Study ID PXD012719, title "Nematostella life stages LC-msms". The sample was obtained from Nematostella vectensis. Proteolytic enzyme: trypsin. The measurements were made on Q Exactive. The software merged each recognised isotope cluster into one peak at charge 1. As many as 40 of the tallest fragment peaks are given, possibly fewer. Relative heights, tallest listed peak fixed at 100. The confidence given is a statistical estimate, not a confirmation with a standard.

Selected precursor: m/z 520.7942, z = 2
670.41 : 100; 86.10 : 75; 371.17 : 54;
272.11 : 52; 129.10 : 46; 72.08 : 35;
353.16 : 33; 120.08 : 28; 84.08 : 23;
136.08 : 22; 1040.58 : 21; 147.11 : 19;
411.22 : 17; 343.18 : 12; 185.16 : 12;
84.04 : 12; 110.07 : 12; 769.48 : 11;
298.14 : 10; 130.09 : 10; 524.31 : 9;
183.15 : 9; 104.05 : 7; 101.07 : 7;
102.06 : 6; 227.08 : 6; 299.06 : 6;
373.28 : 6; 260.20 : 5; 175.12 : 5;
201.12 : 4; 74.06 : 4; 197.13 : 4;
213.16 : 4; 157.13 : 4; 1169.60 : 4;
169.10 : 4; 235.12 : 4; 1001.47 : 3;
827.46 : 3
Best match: C[Pyro-carbamidomethyl]KVPAELLK [likely, 75%] or something else [long shot, 25%]
Neutral mass: 1039.574 Da
Interpreted peaks:
670.41	y6
86.10	L/I immonium
371.17	b3
272.11	b2
129.10	y1-H2O
72.08	V immonium
353.16	b3-H2O
84.08	K-NH3 immonium
1040.58	prec
147.11	y1
411.22	int(PAEL)
343.18	a3
84.04	E-H2O immonium
769.48	y7
298.14	int(PAE)
130.09	y1-NH3
524.31	int(PAELL)
102.06	E immonium
373.28	y3
260.20	y2
197.13	int(VP)
169.10	int(PA)